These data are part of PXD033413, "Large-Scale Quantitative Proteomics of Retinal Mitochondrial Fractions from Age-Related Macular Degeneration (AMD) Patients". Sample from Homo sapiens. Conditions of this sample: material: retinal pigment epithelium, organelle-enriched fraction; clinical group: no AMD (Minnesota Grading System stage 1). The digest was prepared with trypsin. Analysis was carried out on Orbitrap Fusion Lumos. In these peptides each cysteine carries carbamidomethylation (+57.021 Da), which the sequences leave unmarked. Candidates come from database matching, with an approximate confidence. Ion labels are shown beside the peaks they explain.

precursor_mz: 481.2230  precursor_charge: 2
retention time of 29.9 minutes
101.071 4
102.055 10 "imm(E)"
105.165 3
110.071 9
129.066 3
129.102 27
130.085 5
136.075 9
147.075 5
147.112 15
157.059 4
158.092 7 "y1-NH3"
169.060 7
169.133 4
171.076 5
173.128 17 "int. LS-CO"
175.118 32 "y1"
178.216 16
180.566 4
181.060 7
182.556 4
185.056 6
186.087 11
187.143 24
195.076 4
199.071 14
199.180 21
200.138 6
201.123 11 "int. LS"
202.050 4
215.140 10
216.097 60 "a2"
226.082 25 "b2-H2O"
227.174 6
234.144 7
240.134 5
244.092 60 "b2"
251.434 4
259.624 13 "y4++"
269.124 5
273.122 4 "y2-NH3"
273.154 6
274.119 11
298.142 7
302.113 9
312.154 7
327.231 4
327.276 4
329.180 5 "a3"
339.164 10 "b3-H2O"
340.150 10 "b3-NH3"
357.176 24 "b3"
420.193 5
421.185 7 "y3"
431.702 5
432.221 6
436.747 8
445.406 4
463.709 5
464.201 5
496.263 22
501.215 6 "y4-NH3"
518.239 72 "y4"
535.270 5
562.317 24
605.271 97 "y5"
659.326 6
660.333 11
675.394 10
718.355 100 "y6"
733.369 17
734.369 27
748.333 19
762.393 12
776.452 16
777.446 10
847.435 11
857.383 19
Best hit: NELSPMDR
ID confidence: confident, 99%
Lower-ranked matches: -
Elemental formula: C38H64N12O15S
Explained intensity: 51%
Bonds covered: 5 of 7
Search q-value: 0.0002
Protein: Hormone-sensitive lipase (LIPE, Q05469)
Protein positions: 926-933
Neutral mass: 960.431 Da
Order not fixed by the main ion series: N1-E2, M6-D7